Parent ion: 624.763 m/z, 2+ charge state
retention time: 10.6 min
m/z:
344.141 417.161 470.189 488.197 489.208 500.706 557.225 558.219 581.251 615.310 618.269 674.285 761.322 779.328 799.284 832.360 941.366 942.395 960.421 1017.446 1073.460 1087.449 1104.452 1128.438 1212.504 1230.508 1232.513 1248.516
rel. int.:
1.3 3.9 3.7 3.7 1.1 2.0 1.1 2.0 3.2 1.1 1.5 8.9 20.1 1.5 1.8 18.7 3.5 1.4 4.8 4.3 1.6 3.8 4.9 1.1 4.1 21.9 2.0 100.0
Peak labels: y6 (674.29); y7 +S (761.32); y8 +A (832.36); y9 +Q (960.42); y10 +G (1017.45); y11 +S (1104.45); y12^2 +G (581.25); b9 (779.33); y9-H2O (942.40); y10-NH3^2 (500.71); y11-NH3 (1087.45); b7-H2O (557.23); b7-NH3 (558.22)
Best match: SGSGQASGFGQHE 0.99
PTMs: none | Calculated monoisotopic mass: 1247.5167 Da | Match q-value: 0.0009 | Organism: Homo sapiens | Neutral mass: 1247.511 Da

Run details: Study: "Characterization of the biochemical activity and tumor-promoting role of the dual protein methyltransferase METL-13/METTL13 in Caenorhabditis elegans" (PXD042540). The sample is from Caenorhabditis elegans. Digested with Glu-C.